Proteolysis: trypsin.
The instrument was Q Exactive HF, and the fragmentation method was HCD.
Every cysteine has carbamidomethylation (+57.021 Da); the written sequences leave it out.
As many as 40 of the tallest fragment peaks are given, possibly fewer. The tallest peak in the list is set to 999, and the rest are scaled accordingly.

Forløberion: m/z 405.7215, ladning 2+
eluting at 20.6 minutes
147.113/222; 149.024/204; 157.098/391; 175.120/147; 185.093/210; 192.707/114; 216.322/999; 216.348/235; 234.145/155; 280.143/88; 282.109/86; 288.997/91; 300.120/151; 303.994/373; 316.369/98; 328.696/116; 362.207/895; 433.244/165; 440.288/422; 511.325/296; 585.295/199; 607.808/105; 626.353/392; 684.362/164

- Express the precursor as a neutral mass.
  The neutral mass is 809.428 Da, from (m/z − 1.00728) × 2.

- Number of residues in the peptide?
  Residues: 8.

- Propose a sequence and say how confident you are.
  SPDAPPVK
Match confidence: 99%
Next best: none

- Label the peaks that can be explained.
  y1 +K 147.113, y4 +PPV 440.288, y5 +A 511.325, y6 +D 626.353, y7++ +P 362.207, b2 +SP 185.093, b3 +D 300.120, b3-H2O 282.109, a2 157.098

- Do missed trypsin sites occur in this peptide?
  Missed sites: 0.

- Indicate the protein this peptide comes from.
  Brain acid soluble protein 1 homolog (basp1, Q1RM09), residues 114 to 121.

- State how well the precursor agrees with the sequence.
  Expected m/z 405.7214; deviation +0.2 ppm.